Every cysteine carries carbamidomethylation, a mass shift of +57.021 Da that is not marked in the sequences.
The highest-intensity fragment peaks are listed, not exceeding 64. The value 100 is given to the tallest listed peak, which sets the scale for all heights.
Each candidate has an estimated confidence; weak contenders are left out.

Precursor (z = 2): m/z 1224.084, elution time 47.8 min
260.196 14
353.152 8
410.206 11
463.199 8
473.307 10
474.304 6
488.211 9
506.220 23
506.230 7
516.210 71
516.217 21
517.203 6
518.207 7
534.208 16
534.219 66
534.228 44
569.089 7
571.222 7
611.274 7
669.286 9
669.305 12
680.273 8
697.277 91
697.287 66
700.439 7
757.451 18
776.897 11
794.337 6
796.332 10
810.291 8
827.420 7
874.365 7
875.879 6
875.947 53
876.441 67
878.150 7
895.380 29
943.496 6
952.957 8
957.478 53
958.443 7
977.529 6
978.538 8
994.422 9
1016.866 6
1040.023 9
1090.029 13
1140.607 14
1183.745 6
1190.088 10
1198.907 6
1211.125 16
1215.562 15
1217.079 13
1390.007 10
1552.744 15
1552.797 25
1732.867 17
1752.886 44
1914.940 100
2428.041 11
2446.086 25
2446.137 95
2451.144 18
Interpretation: [-17.0265]-QSATYYPTPNSNYGYGNINVLK (strong)
Formula: C111H159N27O36 | Intensity explained: 45% | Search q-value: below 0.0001 | Precursor neutral mass: 2446.153 Da
Annotated peaks:
y2 260.196
b4-H2O 353.152
internal-PTPN 410.206
y4 473.307
b5-H2O 516.210
b5-NH3 517.203
b5 534.219
a6 669.286
b6 697.287
y6 700.439
y7 757.451
y14++ 776.897
b7 794.337
y15++ 827.420
y16++ 875.947
y16++ 13C 876.441
b8 895.380
y17++ 957.478
y9 977.529
y9 13C 978.538
y10 1140.607
precursor-NH3++ 1215.562
y14 1552.797
y16-H2O 1732.867

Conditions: Species: Chryseobacterium nematophagum. Experimental condition: material: culture supernatant (secreted proteins); genotype: wild type; time: overnight culture; extract: TCA precipitation. Enzyme: trypsin. The instrument used was timsTOF HT.